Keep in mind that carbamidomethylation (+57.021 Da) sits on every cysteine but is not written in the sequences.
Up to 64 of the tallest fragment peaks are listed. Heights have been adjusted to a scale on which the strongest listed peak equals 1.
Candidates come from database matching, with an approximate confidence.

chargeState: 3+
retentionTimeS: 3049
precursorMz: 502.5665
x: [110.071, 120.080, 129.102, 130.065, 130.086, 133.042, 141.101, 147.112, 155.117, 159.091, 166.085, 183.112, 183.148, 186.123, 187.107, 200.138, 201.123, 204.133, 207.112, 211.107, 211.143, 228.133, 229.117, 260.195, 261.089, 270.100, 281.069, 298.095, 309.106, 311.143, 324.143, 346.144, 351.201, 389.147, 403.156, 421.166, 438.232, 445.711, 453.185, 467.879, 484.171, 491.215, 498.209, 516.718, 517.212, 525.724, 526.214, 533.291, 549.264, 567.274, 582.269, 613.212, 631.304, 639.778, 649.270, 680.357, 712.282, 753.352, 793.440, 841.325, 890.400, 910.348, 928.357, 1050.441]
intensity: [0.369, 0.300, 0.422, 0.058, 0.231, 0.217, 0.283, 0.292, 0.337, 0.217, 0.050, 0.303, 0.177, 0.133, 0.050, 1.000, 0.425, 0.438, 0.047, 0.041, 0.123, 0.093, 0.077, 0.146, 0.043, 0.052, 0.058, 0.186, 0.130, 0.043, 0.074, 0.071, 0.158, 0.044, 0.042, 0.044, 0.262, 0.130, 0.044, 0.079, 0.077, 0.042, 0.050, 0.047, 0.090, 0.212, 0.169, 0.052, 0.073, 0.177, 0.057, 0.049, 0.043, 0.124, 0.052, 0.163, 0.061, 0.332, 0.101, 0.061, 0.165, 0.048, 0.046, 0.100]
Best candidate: NIDICHWESFGK [99%]
Modifications: only the fixed ones; Molecular formula: C67H96N18O20S; Calculated monoisotopic mass: 1504.6769 Da; Mass error: +0.5 ppm; Intensity explained: 71%; Bonds covered: 10 of 11; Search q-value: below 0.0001; Protein match: phosphoserine transaminase (PTTT1_LOCUS269, A0A8J9WZU8); Protein positions: 82-93; Species: Phaeodactylum tricornutum; Residues whose order the peaks leave open: N1-I2
Matched peaks: Imm-H at 110.071, Imm-F at 120.080, y(1)-H2O at 129.102, y(1)-NH3 at 130.086, Imm-C(cam) at 133.042, y(1) at 147.112, Imm-W at 159.091, y(2)-H2O at 186.123, y(2)-NH3 at 187.107, a(2) at 200.138, internal ID-CO at 201.123, y(2) at 204.133, b(2)-NH3 at 211.107, b(2) at 228.133, internal ID at 229.117, internal CH-CO at 270.100, internal CH at 298.095, internal HW at 324.143, y(3) at 351.201, internal DIC at 389.147, internal WES at 403.156, internal ESFG at 421.166, y(4) at 438.232, y(7)²⁺ at 445.711, internal HWE at 453.185, internal CHW at 484.171, y(8)-H2O²⁺ at 516.718, y(8)-NH3²⁺ at 517.212, y(8)²⁺ at 525.724, b(8)-NH3²⁺ at 526.214, y(5)-H2O at 549.264, y(5) at 567.274, y(9)²⁺ at 582.269, internal CHWE at 613.212, y(10)²⁺ at 639.778, y(6) at 753.352, y(8) at 1050.441

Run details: Organism: Phaeodactylum tricornutum. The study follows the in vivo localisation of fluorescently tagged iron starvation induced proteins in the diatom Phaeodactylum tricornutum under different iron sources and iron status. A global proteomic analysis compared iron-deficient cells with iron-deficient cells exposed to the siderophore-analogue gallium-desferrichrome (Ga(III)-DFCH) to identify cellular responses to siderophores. Sample details: material: cells. Proteolysis was carried out with trypsin. Acquired on Q Exactive Plus.